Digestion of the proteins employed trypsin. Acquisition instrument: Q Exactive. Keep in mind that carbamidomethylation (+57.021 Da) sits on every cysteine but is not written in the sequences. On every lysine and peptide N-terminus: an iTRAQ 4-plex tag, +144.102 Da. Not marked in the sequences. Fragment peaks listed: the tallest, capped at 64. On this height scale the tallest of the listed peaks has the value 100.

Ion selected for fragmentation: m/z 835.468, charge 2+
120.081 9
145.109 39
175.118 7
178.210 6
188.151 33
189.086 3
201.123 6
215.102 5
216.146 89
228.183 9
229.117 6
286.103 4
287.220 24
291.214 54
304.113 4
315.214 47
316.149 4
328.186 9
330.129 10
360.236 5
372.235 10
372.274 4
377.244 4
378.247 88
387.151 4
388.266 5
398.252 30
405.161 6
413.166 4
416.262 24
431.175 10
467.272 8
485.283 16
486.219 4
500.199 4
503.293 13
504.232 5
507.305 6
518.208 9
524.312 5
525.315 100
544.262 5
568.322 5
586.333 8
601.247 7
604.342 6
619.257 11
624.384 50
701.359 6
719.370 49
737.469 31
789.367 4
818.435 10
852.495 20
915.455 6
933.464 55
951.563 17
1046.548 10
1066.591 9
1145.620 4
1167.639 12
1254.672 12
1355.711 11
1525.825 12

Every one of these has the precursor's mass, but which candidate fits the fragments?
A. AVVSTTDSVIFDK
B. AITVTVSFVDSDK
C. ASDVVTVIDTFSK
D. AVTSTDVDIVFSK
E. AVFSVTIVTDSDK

AVTSTDVDIVFSK, candidate D. The number of matched b and y ions is 6 for A, 2 for B, 5 for C, 21 for D and 4 for E.

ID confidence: high
Assigned peaks: 120.08 imm(F), 145.11 tag ion, 188.15 a(1), 189.09 int. TS, 201.12 int. VT, 215.10 int. DV, 216.15 b(1), 229.12 int. DI, 286.10 int. STD-H2O, 287.22 a(2), 291.21 y(1), 304.11 int. STD, 315.21 b(2), 316.15 int. TDV, 328.19 int. VDI, 330.13 int. DVD, 360.24 y(2)-H2O, 378.25 y(2), 388.27 a(3), 398.25 b(3)-H2O, 405.16 int. TSTD, 416.26 b(3), 431.18 int. TDVD, 485.28 b(4)-H2O, 503.29 b(4), 507.31 y(3)-H2O, 525.32 y(3), 586.33 b(5)-H2O, 604.34 b(5), 624.38 y(4), 701.36 b(6)-H2O, 719.37 b(6), 737.47 y(5), 818.44 b(7), 852.50 y(6), 915.46 b(8)-H2O, 933.46 b(8), 951.56 y(7), 1046.55 b(9), 1066.59 y(8), 1145.62 b(10), 1167.64 y(9), 1254.67 y(10), 1355.71 y(11)